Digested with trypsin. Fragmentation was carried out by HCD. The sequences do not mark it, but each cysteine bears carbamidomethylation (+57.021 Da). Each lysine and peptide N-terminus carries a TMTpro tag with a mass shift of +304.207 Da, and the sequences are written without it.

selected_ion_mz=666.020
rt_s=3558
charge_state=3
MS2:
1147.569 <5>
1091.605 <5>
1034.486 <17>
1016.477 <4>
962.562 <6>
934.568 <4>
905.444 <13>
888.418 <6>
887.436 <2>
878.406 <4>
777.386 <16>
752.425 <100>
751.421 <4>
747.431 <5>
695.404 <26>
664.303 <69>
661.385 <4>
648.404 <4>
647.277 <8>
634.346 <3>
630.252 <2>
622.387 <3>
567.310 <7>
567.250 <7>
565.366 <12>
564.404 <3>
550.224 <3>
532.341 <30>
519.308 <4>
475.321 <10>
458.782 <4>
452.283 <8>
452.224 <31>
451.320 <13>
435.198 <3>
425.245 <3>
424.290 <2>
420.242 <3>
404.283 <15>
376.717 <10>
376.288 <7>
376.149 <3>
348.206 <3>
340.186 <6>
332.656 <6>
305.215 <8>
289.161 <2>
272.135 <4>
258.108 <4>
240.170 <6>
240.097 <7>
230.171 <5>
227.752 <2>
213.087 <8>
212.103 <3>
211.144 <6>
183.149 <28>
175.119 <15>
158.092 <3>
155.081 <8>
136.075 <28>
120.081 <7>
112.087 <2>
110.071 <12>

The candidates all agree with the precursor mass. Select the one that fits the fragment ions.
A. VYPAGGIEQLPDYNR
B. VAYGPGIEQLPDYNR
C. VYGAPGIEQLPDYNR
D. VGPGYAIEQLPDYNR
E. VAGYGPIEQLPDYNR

Select E (VAGYGPIEQLPDYNR). The matched b and y ions number 13 for A, 15 for B, 14 for C, 13 for D and 17 for E.

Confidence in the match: 99%
Explained peaks: R-NH3 immonium (112.087) | Y immonium (136.075) | int(GP) (155.081) | y1-NH3+ (158.092) | y1+ (175.119) | int(PI-CO) (183.149) | int(PI) (211.144) | int(PD) (213.087) | int(EQ-H2O) (240.097) | int(EQ) (258.108) | y2-NH3+ (272.135) | y2+ (289.161) | cleaved tag (305.215) | y5++ (332.656) | int(PIE) (340.186) | int(PDY) (376.149) | a1+ (376.288) | b1+ (404.283) | y3-NH3+ (435.198) | y3+ (452.224) | b2+ (475.321) | b3+ (532.341) | y4-NH3+ (550.224) | y4+ (567.250) | y5-NH3+ (647.277) | y5+ (664.303) | b4+ (695.404) | b5+ (752.425) | y6+ (777.386) | y7-H2O+ (887.436) | y7-NH3+ (888.418) | y7+ (905.444) | a7+ (934.568) | b7+ (962.562) | y8-H2O+ (1016.477) | y8+ (1034.486) | b8+ (1091.605) | y9+ (1147.569)